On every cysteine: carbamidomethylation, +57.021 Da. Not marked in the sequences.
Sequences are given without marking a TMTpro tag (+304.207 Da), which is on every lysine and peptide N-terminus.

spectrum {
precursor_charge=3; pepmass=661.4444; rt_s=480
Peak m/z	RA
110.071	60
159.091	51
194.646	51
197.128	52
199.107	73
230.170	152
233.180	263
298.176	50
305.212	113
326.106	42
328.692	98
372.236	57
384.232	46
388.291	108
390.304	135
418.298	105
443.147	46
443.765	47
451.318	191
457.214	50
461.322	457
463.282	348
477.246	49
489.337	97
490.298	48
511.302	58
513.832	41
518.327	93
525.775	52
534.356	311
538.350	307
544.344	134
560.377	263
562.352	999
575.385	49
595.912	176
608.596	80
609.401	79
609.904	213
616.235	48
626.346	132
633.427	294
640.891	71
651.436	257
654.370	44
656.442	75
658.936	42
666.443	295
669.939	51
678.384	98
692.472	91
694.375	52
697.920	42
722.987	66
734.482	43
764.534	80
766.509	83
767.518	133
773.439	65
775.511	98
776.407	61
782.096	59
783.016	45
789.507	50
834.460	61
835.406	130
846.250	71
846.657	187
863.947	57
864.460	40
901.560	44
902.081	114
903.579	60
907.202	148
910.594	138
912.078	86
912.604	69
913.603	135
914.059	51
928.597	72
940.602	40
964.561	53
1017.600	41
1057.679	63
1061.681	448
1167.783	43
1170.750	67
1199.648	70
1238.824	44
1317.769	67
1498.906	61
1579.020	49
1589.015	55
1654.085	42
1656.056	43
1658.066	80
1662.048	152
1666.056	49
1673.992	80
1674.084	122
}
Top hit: LAKPTVIISK
Confidence: 0.99
PTMs: only the fixed ones
Calculated monoisotopic mass: 1981.3121 Da
Mass error: -0.4 ppm
Explained intensity: 31%
Bonds covered: 8 of 9
Taxon: Homo sapiens
Precursor neutral mass: 1981.311 Da
Order taken from the database: P4-T5
Annotated peaks:
  298.18 internal PTV
  305.21 intact tag
  390.30 a1
  418.30 b1
  451.32 y1
  461.32 b3(2+)
  489.34 b2
  538.35 y2
  560.38 b5(2+)
  609.90 b6(2+)
  633.43 y3-H2O
  651.44 y3
  666.44 b7(2+)
  722.99 b8(2+)
  764.53 y4
  766.51 b9(2+)
  783.02 y9(2+)
  1061.68 y7

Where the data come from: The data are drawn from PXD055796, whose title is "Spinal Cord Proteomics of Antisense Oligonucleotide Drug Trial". Sample species: Homo sapiens. Conditions of this sample: run type: fraction series; material: spinal cord tissue; extract: high-pH reversed-phase peptide fraction; fraction: 58. Proteins were cut into peptides with trypsin. These are HCD spectra acquired on Orbitrap Astral.